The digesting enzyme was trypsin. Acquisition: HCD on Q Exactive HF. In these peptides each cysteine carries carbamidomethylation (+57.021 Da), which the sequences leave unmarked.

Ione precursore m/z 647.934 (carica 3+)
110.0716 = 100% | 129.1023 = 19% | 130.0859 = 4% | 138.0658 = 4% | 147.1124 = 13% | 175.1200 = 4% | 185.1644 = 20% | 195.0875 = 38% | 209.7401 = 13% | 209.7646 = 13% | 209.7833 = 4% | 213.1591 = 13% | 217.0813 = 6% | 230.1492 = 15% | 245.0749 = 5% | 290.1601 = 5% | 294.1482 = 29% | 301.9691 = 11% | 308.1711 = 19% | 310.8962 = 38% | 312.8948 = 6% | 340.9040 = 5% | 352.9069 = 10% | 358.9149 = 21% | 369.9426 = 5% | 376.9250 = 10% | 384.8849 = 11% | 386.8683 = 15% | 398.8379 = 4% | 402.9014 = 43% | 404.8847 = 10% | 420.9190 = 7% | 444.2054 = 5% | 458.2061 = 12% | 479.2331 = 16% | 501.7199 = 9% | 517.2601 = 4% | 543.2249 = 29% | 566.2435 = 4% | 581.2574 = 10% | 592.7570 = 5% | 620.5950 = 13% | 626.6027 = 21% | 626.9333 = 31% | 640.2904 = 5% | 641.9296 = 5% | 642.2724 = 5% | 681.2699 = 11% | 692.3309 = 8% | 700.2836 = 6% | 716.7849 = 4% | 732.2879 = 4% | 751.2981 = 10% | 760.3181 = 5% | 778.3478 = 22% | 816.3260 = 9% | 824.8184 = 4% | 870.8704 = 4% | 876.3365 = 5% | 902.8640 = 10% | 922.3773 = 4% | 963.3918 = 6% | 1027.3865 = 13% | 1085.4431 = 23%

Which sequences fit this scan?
{"HGIGNPSDHSEDDASEM(+15.99)K": "near certain"}

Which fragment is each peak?
  147.1124 y1
  294.1482 y2
  581.2574 y5
  1027.3865 y9
  732.2879 y13²⁺
  902.8640 y17²⁺
  195.0875 b2
  308.1711 b3
  479.2331 b5
  778.3478 b8
  458.2061 b9²⁺
  501.7199 b10²⁺
  566.2435 b11²⁺
  681.2699 b13²⁺
  716.7849 b14²⁺
  824.8184 b16²⁺
  129.1023 y1-H2O
  130.0859 y1-NH3
  230.1492 y2-CH4SO
  517.2601 y5-CH4SO
  963.3918 y9-CH4SO
  700.2836 y13-CH4SO²⁺
  870.8704 y17-CH4SO²⁺
  290.1601 b3-H2O
  751.2981 b15-H2O²⁺
  626.6027 p-CH4SO³⁺
  641.9296 p-H2O³⁺
  217.0813 SE internal
  245.0749 ED internal
  110.0716 Imm-H
  626.9333 p-CH4SO³⁺ iso1

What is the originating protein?
Protein DMP2 (DMP2, Q9LVF1), residues 167 to 184.

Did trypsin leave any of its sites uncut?
Zero missed sites.

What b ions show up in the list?
b2, b3, b5, b8, b9, b10, b11, b13, b14 and b16.

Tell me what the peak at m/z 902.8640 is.
The signal at m/z 902.8640 is annotated y17²⁺: the last 17 residues (GIGNPSDHSEDDASEMK), charge 2+.